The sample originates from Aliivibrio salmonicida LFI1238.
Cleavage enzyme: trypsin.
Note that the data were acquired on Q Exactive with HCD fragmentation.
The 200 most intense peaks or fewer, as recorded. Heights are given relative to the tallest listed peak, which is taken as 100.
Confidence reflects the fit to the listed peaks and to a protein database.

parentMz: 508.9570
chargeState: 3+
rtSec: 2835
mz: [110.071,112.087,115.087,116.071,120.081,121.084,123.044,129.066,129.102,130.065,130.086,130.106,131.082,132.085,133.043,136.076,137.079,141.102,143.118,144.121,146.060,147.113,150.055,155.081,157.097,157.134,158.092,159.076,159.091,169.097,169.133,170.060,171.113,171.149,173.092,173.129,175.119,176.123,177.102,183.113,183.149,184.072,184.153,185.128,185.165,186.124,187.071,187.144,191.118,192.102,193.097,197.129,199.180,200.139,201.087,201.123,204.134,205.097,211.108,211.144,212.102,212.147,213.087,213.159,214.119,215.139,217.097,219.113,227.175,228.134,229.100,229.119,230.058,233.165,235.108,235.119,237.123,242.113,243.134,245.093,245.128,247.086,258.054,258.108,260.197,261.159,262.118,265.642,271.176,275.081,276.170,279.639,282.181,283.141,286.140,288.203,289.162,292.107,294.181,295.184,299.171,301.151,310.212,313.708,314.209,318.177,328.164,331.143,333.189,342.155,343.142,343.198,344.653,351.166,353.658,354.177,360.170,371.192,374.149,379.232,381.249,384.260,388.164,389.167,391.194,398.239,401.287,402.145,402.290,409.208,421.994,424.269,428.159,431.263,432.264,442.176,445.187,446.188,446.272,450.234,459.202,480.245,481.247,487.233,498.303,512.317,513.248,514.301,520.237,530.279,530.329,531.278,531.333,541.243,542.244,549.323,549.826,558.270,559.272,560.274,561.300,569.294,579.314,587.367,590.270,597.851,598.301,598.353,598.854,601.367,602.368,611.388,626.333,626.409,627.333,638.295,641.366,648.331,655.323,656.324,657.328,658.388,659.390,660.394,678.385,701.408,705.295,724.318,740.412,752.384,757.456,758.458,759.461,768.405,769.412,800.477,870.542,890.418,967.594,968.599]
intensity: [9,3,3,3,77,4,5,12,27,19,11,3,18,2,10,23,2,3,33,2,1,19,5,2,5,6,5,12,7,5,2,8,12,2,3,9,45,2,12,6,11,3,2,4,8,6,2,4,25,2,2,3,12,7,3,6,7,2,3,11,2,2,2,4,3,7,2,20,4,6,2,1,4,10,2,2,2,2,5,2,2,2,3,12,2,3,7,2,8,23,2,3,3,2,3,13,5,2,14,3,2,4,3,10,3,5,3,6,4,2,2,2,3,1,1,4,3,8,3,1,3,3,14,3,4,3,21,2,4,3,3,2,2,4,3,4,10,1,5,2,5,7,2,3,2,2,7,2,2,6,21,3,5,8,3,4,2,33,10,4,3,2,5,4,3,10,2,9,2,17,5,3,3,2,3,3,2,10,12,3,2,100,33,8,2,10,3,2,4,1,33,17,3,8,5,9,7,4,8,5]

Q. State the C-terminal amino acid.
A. It is arginine (R).

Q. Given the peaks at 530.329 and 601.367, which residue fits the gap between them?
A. A gap of 71.038 fits alanine (A), residue mass 71.037.

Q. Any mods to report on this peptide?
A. Yes, carbamidomethylation on C3.

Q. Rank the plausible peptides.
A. AVC[Carbamidomethyl]NLPLVGAELIR - 99%

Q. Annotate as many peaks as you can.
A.
112.087,R-17 immonium
133.043,C(cam) immonium
143.118,a2
144.121,a2 iso1
158.092,y1-17
171.113,b2
175.119,y1
176.123,y1 iso1
228.134,internal VGA
258.108,internal GAE
271.176,y2-17
288.203,y2
310.212,internal PLV
331.143,b3
371.192,internal GAEL
374.149,internal VC[Carbamidomethyl]N
379.232,y7^2+
384.260,y3-17
388.164,internal C[Carbamidomethyl]NL
389.167,internal C[Carbamidomethyl]NL iso1
401.287,y3
402.290,y3 iso1
428.159,b4-17
445.187,b4
446.188,b4 iso1
487.233,internal VC[Carbamidomethyl]NL
512.317,y4-18
530.279,a5
530.329,y4
531.278,a5 iso1
531.333,y4 iso1
541.243,b5-17
542.244,b5-17 iso1
558.270,b5
559.272,b5 iso1
560.274,b5 iso2
601.367,y5
602.368,y5 iso1
638.295,b6-17
641.366,y6-17
655.323,b6
656.324,b6 iso1
657.328,b6 iso2
658.388,y6
659.390,y6 iso1
660.394,y6 iso2
740.412,a7
757.456,y7
758.458,y7 iso1
759.461,y7 iso2
768.405,b7
769.412,b7 iso1
870.542,y8
967.594,y9
968.599,y9 iso1

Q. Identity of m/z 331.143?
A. m/z 331.143, ion b3, the first 3 residues (AVC), charge 1+.